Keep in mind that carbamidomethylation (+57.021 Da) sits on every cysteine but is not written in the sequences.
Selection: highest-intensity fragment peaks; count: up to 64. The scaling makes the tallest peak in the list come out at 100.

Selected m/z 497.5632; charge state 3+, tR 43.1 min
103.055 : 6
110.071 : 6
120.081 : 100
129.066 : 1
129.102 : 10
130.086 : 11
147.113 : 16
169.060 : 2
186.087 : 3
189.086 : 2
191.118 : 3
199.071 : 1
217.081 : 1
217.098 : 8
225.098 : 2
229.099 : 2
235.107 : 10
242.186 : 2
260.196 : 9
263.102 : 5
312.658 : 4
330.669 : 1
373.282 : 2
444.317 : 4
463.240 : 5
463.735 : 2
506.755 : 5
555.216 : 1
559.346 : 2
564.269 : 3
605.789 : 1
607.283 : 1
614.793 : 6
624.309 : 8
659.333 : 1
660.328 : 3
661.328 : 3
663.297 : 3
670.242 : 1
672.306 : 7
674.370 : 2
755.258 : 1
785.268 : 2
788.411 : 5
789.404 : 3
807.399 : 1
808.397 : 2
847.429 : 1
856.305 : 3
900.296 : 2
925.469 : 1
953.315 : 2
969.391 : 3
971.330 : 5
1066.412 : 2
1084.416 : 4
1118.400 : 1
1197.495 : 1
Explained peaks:
110.071  H immonium
120.081  F immonium
129.102  y1-H2O
130.086  y1-NH3
147.113  y1
189.086  internal DT-CO
199.071  internal DT-H2O
217.081  internal DT
225.098  internal SH
235.107  a2
242.186  y2-H2O
260.196  y2
263.102  b2
373.282  y3
444.317  y4
463.240  y8^2
506.755  y9^2
559.346  y5
564.269  y10^2
605.789  y11-H2O^2
614.793  y11^2
663.297  y12-H2O^2
672.306  y12^2
674.370  y6
788.411  y7
925.469  y8
1118.400  b10
Putative peptide: FDTN(+0.98)SHNDDALLK
Confidence: 0.99
Modifications: deamidation on N4
Chemical formula: C63H95N17O25
Error: -0.5 ppm
Backbone bonds with an ion: 12 of 12
Species: Homo sapiens
Observed mass: 1489.668 Da
Order not fixed by the main ion series: none

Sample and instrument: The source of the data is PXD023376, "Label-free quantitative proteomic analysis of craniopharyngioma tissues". The sample derives from Homo sapiens. Frozen tumor tissue digested with trypsin; label-free nanoLC-MS/MS on Ultimate 3000 RSLC with EASY-Spray C18 50 cm column coupled to Q Exactive Plus, data-dependent top-15 HCD acquisition. Recorded for this sample: material: tumor tissue; clinical group: adamantinomatous craniopharyngioma. Protease for the digest: trypsin. Instrument = Q Exactive Plus; fragmentation = HCD.